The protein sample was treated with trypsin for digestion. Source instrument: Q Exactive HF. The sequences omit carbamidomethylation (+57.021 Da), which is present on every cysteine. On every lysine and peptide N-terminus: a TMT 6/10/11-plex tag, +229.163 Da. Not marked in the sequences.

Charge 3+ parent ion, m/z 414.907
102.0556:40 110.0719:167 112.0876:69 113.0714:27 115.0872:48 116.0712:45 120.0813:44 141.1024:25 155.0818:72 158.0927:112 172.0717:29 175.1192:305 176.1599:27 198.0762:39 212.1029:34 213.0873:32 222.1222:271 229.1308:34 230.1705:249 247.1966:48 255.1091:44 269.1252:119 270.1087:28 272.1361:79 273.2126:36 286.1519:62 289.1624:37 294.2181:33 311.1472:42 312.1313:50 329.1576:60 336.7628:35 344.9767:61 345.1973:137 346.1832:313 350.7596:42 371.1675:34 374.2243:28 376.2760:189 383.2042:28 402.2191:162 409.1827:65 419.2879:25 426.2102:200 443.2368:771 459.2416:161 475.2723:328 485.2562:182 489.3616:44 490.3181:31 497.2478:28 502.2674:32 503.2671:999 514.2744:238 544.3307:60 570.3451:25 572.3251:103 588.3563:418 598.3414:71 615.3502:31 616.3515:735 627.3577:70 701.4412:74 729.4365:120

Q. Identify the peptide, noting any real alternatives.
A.
1. DGTLLAPGNR [0.99]

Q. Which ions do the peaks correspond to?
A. 112.0876: Imm-R-NH3; 155.0818: internal-PG; 158.0927: y1-NH3; 172.0717: internal-GN; 175.1192: y1; 222.1222: y4++; 230.1705: whole tag; 269.1252: internal-PGN; 272.1361: y2-NH3; 289.1624: y2; 329.1576: y3-NH3; 345.1973: b1; 346.1832: y3; 374.2243: a2; 402.2191: b2; 426.2102: y4-NH3; 443.2368: y4; 475.2723: a3; 485.2562: b3-H2O; 497.2478: y5-NH3; 503.2671: b3; 514.2744: y5; 588.3563: a4; 598.3414: b4-H2O; 616.3515: b4; 627.3577: y6; 701.4412: a5; 729.4365: b5

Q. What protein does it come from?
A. Obscurin (Obscn, A2AAJ9), residues 7093 to 7102.

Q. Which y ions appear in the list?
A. y1, y2, y3, y4, y5 and y6.

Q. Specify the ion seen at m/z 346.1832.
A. The peak at m/z 346.1832 comes from y3, that is, the last 3 residues (GNR), charge 1+.

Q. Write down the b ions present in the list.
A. b1, b2, b3, b4 and b5.